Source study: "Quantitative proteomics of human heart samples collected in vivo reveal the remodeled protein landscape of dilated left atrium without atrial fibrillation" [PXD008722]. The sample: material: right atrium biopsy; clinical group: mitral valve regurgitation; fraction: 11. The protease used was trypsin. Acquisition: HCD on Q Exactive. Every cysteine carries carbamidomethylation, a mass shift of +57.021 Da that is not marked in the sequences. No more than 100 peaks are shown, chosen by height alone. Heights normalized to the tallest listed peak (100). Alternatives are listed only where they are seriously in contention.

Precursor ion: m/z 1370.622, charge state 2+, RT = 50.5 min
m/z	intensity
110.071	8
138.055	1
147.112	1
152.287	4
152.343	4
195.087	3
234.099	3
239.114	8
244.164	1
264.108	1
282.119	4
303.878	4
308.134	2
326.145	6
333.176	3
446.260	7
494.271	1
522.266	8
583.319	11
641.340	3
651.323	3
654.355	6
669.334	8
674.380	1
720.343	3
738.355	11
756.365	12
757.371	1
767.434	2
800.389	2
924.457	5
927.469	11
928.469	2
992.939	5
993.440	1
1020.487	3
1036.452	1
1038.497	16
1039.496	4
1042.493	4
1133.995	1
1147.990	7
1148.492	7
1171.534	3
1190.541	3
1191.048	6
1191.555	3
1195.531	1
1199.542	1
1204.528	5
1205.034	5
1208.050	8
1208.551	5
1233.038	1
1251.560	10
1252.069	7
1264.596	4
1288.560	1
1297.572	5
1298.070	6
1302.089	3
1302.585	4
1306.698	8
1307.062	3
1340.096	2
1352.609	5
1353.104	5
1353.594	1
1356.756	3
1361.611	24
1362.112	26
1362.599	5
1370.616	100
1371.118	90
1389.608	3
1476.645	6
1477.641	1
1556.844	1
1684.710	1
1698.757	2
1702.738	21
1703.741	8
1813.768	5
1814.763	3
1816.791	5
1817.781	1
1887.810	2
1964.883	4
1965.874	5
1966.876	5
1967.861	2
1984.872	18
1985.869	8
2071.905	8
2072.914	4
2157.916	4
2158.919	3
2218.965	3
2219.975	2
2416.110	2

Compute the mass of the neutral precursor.
The value is 2739.229 Da, the product of (m/z − 1.00728) and 2.

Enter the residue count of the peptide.
A total of 25 residues.

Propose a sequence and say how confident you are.
HTSPVFSPANPESSMEDCLAHLGEK 99%

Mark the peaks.
  147.112 y1
  333.176 y3
  446.260 y4
  583.319 y5
  654.355 y6
  767.434 y7
  927.469 y8
  1042.493 y9
  1171.534 y10
  1389.608 y12
  1476.645 y13
  1702.738 y15
  1816.791 y16
  1887.810 y17
  1984.872 y18
  992.939 y18++
  2071.905 y19
  1036.452 y19++
  2218.965 y20
  1208.050 y22++
  1251.560 y23++
  1302.089 y24++
  239.114 b2
  326.145 b3
  522.266 b5
  669.334 b6
  756.365 b7
  924.457 b9
  1038.497 b10
  1264.596 b12
  1813.768 b17
  2157.916 b20
  1147.990 b21++
  1204.528 b22++
  1233.038 b23++
  1297.572 b24++
  1684.710 y15-H2O
  308.134 b3-H2O
  651.323 b6-H2O
  738.355 b7-H2O
  1020.487 b10-H2O
  1195.531 b22-H2O++
  1288.560 b24-H2O++
  494.271 a5
  641.340 a6
  1361.611 p-H2O++
  1370.616 p++
  110.071 imm. H
  757.371 b7 isotope
  928.469 y8 isotope
  993.440 y18++ isotope
  1039.496 b10 isotope
  1148.492 b21++ isotope
  1205.034 b22++ isotope
  1208.551 y22++ isotope
  1252.069 y23++ isotope
  1298.070 b24++ isotope
  1302.585 y24++ isotope
  1362.112 p-H2O++ isotope
  1371.118 p++ isotope
  1477.641 y13 isotope
  1703.741 y15 isotope
  1814.763 b17 isotope
  1817.781 y16 isotope
  1985.869 y18 isotope
  2072.914 y19 isotope
  2158.919 b20 isotope
  2219.975 y20 isotope

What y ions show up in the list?
y1, y3, y4, y5, y6, y7, y8, y9, y10, y12, y13, y15, y16, y17, y18, y19, y20, y22, y23 and y24.

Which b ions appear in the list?
b2, b3, b5, b6, b7, b9, b10, b12, b17, b20, b21, b22, b23 and b24.